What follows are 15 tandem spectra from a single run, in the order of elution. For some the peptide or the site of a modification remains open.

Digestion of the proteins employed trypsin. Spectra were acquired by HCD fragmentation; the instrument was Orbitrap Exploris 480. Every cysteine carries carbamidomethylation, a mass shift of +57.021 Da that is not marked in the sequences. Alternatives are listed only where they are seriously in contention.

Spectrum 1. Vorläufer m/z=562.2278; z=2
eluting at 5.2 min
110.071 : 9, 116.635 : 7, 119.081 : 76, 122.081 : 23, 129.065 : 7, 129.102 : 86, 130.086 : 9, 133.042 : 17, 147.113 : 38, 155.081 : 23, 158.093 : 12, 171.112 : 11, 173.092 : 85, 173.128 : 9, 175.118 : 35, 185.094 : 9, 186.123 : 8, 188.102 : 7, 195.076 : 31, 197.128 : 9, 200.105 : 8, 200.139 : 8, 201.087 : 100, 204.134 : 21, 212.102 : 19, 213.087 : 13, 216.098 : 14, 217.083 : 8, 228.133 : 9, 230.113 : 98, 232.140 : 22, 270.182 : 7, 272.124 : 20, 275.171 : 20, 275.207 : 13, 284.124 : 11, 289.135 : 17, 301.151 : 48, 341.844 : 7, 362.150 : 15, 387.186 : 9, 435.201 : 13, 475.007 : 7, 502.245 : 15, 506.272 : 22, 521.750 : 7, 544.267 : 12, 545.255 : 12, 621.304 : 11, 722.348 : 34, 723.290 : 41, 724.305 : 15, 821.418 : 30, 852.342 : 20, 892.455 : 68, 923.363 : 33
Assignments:
129.10: y(1)-H2O
130.09: y(1)-NH3
133.04: imm C(cam)
147.11: y(1)
173.09: a(2)
186.12: y(2)-H2O
201.09: b(2)
204.13: y(2)
272.12: b(3)
275.17: y(3)
362.15: y(7)²⁺
435.20: y(4)
723.29: y(7)
923.36: y(9)
Best candidate: AEAECGACAGK (prob. 95%)
Explained intensity: 38%; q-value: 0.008; Observed mass: 1122.441 Da

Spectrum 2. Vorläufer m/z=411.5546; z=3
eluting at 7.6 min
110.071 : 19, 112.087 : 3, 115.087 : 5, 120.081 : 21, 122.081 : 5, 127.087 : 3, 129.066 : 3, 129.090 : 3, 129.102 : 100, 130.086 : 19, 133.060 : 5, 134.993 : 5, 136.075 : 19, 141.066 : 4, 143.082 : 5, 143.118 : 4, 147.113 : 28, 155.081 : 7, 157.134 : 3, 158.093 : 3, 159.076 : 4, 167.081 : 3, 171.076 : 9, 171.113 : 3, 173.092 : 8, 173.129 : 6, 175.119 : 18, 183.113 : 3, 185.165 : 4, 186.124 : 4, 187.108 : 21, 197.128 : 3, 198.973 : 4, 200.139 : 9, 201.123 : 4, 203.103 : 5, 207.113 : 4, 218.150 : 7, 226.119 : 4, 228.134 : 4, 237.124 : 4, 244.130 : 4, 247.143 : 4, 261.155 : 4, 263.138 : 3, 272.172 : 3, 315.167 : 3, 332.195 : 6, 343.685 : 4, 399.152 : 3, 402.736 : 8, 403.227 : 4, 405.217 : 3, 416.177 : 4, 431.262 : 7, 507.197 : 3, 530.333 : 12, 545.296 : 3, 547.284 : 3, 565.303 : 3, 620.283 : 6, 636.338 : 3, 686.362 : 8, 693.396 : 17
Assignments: -
Best candidate: no peptide assigned
Observed mass: 1231.642 Da

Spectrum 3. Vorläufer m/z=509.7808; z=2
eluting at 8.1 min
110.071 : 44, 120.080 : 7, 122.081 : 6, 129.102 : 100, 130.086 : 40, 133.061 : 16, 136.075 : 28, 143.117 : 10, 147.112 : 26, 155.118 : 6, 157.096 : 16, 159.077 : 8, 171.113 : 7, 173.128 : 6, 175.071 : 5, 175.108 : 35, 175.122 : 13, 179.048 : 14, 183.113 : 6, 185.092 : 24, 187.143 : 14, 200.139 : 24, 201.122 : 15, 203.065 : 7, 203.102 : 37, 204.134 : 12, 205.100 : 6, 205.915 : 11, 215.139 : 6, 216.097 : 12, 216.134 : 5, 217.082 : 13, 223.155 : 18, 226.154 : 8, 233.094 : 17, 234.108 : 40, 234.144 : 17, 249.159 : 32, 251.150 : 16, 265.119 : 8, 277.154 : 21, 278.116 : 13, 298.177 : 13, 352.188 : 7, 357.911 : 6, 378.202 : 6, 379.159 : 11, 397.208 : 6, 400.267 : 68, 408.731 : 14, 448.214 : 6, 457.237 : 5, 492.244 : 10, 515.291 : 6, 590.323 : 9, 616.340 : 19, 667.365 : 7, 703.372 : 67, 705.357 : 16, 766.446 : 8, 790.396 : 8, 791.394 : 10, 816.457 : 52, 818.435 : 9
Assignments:
175.11: a(2)
175.12: y(1)
185.09: b(2)-H2O
203.10: b(2)
298.18: b(3)-H2O
352.19: y(6)²⁺
400.27: y(3)
408.73: y(7)²⁺
515.29: y(4)
616.34: y(5)
703.37: y(6)
816.46: y(7)
Best candidate: TTLSTDPKR (prob. 95%)
Explained intensity: 31%; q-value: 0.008; Observed mass: 1017.547 Da

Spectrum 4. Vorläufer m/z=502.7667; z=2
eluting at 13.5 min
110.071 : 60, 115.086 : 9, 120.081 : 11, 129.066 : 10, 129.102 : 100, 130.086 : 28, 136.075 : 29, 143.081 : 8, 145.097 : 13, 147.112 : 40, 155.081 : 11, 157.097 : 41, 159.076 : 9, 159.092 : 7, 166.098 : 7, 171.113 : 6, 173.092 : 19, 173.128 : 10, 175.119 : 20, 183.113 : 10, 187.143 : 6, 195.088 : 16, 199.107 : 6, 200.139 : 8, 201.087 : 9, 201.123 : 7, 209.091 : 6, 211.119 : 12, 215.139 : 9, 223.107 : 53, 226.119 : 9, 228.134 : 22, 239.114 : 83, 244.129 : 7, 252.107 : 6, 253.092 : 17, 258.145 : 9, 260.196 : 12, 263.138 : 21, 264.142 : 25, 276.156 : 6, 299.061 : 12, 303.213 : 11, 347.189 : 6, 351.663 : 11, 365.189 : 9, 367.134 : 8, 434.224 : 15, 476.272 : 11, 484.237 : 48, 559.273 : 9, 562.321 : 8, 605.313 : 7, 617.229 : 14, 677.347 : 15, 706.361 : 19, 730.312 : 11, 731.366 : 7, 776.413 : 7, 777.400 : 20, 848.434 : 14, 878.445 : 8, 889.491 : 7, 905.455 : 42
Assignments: -
Best candidate: none found
Observed mass: 1003.519 Da
Several fragments fit a peptide of similar m/z: SYDHNLVDKSAEK (3+), giving y(1) 147.11, y(2) 276.16, y(4) 434.22, y(5) 562.32, b(5) 617.23, y(6) 677.35, b(6) 730.31, y(7) 776.41

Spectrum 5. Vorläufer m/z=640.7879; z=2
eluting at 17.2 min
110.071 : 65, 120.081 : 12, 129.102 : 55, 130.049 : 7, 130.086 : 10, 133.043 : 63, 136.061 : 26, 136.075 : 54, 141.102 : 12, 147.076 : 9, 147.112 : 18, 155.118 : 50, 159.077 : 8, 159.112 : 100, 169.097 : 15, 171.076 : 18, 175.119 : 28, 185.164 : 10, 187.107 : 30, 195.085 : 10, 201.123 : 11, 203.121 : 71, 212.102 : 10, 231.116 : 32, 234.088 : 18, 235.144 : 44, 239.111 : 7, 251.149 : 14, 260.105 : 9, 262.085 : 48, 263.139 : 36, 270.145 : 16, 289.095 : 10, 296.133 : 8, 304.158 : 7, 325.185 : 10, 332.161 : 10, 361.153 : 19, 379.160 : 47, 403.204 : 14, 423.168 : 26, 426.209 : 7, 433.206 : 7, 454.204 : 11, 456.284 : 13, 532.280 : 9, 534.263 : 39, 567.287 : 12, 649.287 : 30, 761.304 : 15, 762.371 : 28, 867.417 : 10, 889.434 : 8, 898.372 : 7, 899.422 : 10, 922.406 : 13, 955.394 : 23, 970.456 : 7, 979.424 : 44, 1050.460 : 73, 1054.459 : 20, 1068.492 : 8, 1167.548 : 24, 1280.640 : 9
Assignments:
133.04: imm C(cam)
175.12: y(1)
203.12: a(2)
231.12: b(2)
260.11: int MAG
289.10: int AGC
534.26: y(5)
649.29: y(6)
762.37: y(7)
922.41: y(8)
979.42: y(9)
1050.46: y(10)
Best candidate: VMAGCLDSNASR (prob. 99%)
Explained intensity: 30%; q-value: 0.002; Observed mass: 1279.561 Da

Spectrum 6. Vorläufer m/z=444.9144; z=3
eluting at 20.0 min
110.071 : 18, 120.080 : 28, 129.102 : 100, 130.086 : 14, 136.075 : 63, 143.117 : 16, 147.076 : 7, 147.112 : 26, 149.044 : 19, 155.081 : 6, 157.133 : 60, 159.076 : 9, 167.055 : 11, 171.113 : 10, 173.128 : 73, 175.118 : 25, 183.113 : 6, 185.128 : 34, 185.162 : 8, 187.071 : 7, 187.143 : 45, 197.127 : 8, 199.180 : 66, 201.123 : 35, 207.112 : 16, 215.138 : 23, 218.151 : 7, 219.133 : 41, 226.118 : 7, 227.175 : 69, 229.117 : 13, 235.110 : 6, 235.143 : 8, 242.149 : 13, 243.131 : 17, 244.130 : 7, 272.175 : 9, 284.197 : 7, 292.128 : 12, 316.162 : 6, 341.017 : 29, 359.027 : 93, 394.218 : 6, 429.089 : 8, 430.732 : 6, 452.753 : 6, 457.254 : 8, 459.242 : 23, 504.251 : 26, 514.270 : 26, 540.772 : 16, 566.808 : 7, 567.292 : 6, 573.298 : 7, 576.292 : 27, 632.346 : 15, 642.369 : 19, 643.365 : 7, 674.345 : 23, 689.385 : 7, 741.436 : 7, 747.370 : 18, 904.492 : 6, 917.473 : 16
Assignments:
136.08: imm Y
173.13: a(2)
175.12: y(1)
183.11: b(2)-H2O
201.12: b(2)
226.12: int PGA
452.75: y(9)²⁺
457.25: y(5)
514.27: y(6)
566.81: y(11)²⁺
642.37: y(7)
741.44: y(8)
904.49: y(9)
Best candidate: TVEVYVKGPGAGR (prob. 95%)
Explained intensity: 21%; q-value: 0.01; Observed mass: 1331.721 Da

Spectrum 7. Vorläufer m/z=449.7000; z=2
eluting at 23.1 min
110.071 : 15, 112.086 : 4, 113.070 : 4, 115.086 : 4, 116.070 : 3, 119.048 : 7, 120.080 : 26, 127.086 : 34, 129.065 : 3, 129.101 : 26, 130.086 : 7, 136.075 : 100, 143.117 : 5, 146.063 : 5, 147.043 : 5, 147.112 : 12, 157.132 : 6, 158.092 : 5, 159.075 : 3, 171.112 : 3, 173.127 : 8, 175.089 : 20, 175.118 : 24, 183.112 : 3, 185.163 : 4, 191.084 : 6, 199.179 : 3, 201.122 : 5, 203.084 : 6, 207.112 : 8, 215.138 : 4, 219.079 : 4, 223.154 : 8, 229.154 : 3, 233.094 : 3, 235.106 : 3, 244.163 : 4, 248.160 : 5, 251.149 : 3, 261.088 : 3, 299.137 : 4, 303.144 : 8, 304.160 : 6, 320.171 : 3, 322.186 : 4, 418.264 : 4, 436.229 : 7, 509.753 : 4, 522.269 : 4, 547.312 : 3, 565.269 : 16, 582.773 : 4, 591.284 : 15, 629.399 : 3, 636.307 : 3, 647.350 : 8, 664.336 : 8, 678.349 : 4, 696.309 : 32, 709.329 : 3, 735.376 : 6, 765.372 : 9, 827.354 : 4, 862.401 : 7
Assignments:
112.09: imm R-NH3
120.08: imm F
158.09: y(1)-NH3
175.09: a(2)
175.12: y(1)
203.08: b(2)
322.19: y(2)
436.23: y(3)
565.27: y(4)
696.31: y(5)
827.35: y(6)
Best candidate: AMMENFR (prob. 95%)
Explained intensity: 26%; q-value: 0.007; Observed mass: 897.385 Da

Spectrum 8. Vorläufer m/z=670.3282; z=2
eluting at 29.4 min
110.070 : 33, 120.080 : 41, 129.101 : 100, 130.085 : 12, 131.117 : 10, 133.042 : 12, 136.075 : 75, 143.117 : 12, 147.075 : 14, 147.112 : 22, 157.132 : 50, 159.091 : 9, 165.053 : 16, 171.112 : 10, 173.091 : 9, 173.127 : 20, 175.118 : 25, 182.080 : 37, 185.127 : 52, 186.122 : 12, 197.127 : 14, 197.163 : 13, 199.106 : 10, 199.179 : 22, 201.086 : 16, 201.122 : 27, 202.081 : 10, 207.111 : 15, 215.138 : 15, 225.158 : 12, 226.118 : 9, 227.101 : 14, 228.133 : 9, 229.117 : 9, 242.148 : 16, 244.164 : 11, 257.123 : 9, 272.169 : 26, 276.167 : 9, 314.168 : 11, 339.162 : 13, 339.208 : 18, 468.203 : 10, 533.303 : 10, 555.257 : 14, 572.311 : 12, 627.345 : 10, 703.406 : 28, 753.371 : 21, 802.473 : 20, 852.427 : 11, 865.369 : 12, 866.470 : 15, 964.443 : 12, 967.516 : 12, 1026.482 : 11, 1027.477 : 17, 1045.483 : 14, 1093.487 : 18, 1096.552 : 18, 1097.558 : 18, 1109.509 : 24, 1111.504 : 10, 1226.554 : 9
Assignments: -
Best candidate: none found
Observed mass: 1338.642 Da

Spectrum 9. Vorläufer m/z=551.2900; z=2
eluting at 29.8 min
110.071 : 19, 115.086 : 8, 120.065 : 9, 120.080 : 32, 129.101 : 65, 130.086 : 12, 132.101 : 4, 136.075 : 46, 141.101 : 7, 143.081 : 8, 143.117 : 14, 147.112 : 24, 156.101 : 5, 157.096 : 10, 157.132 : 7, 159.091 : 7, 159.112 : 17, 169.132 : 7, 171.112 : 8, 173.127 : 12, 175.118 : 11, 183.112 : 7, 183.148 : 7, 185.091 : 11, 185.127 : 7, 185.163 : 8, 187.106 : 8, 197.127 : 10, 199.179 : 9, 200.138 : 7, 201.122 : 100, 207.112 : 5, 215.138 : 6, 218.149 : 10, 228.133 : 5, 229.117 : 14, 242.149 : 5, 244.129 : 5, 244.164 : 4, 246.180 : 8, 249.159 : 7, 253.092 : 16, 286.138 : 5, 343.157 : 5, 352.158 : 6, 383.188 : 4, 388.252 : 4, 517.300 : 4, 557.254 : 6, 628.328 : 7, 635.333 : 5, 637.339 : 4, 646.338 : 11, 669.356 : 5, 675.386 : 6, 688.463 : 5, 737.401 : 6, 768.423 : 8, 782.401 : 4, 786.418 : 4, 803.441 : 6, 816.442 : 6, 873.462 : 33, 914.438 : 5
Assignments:
129.10: y(1)-H2O
130.09: y(1)-NH3
147.11: y(1)
200.14: y(2)-H2O
201.12: a(2)
218.15: y(2)
228.13: int IGG
229.12: b(2)
242.15: int AVA
286.14: b(3)
343.16: b(4)
388.25: y(4)
517.30: y(5)
628.33: y(6)-H2O
646.34: y(6)
816.44: y(8)
873.46: y(9)
Best candidate: DIGGIEEAVAK (prob. 98%)
Explained intensity: 43%; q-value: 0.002; Observed mass: 1100.565 Da

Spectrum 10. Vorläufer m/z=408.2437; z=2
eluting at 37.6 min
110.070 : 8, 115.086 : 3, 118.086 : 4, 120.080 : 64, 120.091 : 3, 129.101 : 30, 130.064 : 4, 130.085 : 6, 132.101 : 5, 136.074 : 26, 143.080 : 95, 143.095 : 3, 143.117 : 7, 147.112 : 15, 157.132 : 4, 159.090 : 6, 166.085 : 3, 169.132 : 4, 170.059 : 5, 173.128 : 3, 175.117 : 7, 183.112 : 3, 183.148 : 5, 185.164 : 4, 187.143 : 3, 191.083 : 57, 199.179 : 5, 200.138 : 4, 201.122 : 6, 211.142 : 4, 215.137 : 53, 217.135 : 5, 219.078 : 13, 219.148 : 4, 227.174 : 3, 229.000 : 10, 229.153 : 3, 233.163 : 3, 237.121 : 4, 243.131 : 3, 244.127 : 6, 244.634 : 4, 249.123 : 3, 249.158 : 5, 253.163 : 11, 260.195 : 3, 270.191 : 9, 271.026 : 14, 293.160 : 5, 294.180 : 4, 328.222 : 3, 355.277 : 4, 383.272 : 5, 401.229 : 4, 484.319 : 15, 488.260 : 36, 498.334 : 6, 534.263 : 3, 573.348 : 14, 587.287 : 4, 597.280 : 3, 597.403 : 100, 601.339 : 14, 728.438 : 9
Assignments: -
Best candidate: no peptide assigned
Observed mass: 814.473 Da

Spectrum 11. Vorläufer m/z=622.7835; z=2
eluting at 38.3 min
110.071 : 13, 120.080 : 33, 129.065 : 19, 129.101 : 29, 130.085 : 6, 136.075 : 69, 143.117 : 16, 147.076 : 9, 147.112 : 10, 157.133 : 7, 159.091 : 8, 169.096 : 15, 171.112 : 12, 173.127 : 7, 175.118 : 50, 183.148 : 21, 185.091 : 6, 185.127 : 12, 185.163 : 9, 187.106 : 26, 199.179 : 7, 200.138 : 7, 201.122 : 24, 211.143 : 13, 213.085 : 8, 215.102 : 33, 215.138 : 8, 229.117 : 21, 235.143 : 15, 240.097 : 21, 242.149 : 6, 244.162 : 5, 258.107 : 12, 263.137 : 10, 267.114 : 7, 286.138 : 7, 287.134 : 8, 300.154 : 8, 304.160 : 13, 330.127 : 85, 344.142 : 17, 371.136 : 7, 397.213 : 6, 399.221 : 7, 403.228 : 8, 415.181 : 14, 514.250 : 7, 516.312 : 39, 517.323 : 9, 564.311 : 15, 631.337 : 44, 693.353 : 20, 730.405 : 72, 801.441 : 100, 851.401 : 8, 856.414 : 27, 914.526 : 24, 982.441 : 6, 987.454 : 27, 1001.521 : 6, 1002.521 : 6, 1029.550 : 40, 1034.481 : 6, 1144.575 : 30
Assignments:
120.08: imm F
136.08: imm Y
175.12: y(1)
240.10: b(2)-H2O
258.11: b(2)
287.13: y(2)-NH3
304.16: y(2)
371.14: b(3)-H2O
564.31: y(4)
693.35: y(5)
856.41: y(6)
987.45: y(7)
Best candidate: EQMYEFLER (prob. 95%)
Explained intensity: 24%; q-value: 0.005; Observed mass: 1243.552 Da
Likely also present: VDDLAVDLVER (2+), giving b(2) 215.10, b(3) 330.13, y(3) 403.23, b(5) 514.25, y(4) 516.31, y(5) 631.34, y(6) 730.41, y(7) 801.44, y(8) 914.53, y(9) 1029.55, y(10) 1144.58

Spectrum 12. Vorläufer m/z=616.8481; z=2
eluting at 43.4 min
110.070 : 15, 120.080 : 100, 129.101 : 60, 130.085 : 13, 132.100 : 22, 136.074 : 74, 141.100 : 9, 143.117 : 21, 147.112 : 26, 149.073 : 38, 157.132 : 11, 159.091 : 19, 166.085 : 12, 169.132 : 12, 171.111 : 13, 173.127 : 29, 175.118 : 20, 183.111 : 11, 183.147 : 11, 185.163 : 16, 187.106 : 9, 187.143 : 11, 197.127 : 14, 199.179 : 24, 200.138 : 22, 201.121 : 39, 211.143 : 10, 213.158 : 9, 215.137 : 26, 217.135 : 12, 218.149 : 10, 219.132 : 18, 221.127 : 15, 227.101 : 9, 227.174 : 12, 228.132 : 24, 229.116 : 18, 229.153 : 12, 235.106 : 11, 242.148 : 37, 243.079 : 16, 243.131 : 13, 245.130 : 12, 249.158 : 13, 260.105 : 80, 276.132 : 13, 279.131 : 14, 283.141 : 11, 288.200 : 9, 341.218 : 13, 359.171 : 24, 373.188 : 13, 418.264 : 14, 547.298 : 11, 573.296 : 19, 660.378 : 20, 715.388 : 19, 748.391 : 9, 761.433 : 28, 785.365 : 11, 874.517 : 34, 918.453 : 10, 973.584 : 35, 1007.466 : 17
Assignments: -
Best candidate: unassigned
Observed mass: 1231.682 Da

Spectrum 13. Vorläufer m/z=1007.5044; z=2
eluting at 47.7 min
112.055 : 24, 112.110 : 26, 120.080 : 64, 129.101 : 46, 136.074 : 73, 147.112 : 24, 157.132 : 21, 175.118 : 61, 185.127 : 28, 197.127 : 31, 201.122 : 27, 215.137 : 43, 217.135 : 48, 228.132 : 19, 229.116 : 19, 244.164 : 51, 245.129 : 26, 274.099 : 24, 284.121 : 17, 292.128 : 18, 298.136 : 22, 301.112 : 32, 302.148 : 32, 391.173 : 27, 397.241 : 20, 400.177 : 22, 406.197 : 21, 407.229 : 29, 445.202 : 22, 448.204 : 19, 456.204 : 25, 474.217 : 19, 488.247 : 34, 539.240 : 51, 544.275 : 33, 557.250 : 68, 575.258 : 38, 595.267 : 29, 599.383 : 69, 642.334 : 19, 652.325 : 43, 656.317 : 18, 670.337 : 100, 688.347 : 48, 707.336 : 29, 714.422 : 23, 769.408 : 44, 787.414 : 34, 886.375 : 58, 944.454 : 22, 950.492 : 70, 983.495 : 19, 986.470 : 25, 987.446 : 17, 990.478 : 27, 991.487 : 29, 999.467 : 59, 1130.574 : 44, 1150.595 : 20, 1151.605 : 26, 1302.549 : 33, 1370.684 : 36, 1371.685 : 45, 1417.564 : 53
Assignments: -
Best candidate: no reliable match
Observed mass: 2012.994 Da

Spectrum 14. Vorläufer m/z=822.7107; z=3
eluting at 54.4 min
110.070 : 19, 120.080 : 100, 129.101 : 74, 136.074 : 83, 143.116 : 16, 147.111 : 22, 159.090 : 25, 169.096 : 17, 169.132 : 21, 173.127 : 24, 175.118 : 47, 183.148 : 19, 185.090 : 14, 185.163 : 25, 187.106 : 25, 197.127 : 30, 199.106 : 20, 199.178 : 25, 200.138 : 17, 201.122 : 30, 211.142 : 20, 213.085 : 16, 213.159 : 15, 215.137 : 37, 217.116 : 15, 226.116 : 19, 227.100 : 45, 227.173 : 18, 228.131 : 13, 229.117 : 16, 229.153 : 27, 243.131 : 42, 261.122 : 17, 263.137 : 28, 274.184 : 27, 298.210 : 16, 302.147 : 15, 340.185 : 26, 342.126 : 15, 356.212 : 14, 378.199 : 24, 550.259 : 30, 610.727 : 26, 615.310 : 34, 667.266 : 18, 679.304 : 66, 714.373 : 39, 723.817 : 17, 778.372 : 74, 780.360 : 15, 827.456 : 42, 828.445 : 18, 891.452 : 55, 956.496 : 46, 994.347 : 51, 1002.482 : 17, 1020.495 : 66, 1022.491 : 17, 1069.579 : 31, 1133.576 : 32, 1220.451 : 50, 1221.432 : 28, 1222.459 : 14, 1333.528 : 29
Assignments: -
Best candidate: no reliable match
Observed mass: 2465.110 Da

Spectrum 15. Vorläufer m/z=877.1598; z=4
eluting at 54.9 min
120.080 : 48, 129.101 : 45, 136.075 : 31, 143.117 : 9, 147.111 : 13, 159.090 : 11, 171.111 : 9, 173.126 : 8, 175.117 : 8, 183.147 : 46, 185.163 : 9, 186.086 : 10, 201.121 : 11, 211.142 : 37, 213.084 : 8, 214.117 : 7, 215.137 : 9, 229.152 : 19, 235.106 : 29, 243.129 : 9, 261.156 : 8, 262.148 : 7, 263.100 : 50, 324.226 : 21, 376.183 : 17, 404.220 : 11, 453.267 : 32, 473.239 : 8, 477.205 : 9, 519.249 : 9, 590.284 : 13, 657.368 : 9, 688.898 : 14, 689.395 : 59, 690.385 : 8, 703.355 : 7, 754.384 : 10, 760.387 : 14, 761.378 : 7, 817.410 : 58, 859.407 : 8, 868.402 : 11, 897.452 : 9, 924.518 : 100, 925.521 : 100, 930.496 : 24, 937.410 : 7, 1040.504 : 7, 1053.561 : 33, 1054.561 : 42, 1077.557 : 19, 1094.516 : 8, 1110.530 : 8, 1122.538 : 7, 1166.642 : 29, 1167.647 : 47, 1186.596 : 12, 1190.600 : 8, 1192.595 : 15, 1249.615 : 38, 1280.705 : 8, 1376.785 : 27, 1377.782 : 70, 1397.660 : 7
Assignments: -
Best candidate: not identified
Observed mass: 3504.610 Da